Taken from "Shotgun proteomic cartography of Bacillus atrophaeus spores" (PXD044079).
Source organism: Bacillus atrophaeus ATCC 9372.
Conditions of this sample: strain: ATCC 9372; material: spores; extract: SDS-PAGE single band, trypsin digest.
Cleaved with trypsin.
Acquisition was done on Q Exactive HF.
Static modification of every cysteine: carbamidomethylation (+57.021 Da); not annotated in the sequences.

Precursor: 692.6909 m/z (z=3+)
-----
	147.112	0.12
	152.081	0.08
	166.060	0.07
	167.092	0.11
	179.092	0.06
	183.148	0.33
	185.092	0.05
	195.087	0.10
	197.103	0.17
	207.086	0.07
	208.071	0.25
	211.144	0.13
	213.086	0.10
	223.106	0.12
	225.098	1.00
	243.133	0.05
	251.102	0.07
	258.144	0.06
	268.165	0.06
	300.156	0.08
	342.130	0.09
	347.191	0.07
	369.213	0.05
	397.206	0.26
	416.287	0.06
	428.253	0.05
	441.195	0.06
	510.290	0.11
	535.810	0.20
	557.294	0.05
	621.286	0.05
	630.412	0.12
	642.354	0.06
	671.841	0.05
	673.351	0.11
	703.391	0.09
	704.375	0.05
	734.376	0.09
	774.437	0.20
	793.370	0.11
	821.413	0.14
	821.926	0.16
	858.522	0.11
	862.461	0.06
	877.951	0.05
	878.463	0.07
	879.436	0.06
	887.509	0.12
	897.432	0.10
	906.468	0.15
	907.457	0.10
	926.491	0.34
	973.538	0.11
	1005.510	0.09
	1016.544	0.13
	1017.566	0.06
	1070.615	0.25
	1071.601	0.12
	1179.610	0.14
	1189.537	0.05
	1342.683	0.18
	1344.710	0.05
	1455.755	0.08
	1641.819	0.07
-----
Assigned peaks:
- b2, 225.098
- y16++, 926.491
- internal-PI-CO, 183.148
- internal-PIGE, 397.206
- y7, 774.437
- y11, 1342.683
- a2, 197.103
- y14++, 821.413
- y10, 1179.610
- internal-PI, 211.144
- y9, 1016.544
- y8, 887.509
- y1, 147.112
- internal-PIGEI, 510.290
- internal-PIGEIY, 673.351
- b8, 897.432
- b7, 734.376
- y6, 703.391
- y12, 1455.755
- y3, 347.191
- y14, 1641.819
- b2-H2O, 207.086
- y2-H2O, 258.144
- b8-H2O, 879.436
- internal-PIG, 268.165
- y4-H2O, 428.253
- internal-EI, 243.133
- b10, 1189.537
- y11++, 671.841
- b6, 621.286
- y5-H2O, 557.294
- y15++, 877.951
Rank 1: SHPIGEIYYEIAKEVAEK
Certainty: almost certain
Elemental formula: C95H146N22O30
Monoisotopic mass: 2075.0575 Da
Share of listed intensity explained: 59%
Bonds covered: 12 of 17
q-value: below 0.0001
Organism: Bacillus atrophaeus
Stretches of unproven order: S1-H2, G5-E6, K13-V15, A16-E17